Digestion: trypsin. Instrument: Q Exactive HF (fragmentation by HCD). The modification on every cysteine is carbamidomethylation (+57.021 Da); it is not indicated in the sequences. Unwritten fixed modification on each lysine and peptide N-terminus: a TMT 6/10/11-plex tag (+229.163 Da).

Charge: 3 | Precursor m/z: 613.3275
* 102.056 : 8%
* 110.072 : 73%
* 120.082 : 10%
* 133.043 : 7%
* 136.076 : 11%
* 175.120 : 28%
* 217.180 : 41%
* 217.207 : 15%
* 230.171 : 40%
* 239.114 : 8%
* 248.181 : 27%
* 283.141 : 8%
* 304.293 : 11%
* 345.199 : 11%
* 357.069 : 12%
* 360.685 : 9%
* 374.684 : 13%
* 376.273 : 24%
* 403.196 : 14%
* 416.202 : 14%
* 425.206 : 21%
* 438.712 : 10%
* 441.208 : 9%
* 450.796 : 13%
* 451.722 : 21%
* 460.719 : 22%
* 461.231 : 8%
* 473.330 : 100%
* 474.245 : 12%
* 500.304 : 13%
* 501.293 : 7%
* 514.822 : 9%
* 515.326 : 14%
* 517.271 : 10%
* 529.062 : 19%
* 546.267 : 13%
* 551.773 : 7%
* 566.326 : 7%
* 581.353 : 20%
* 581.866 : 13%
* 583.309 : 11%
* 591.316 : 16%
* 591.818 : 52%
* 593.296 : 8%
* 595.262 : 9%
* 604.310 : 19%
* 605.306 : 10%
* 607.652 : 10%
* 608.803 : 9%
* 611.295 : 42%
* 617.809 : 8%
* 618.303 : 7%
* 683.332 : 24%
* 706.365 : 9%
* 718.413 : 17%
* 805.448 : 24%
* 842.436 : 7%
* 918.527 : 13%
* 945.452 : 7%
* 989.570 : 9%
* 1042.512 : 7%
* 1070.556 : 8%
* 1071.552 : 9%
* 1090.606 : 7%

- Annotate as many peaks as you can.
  [(102.056, "imm(E)"), (110.072, "imm(H)"), (230.171, "whole tag"), (239.114, "int. HT"), (345.199, "b1"), (374.684, "b4++"), (376.273, "y1"), (416.202, "b5-H2O++"), (425.206, "b5++"), (451.722, "b6-H2O++"), (460.719, "b6++"), (473.330, "y2"), (474.245, "b2"), (517.271, "b7++"), (551.773, "b8-H2O++"), (583.309, "a3"), (593.296, "b3-H2O"), (607.652, "parent-NH3+++"), (608.803, "b9-H2O++"), (611.295, "b3"), (617.809, "b9++"), (683.332, "b10++"), (718.413, "y4"), (805.448, "y5"), (918.527, "y6"), (989.570, "y7"), (1090.606, "y8")]

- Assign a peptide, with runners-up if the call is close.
  DEHHTALSNMPK
Match confidence: 99%

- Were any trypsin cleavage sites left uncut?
  The peptide contains none.

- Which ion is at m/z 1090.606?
  At m/z 1090.606: y8, corresponding to the last 8 residues (TALSNMPK), charge 1+.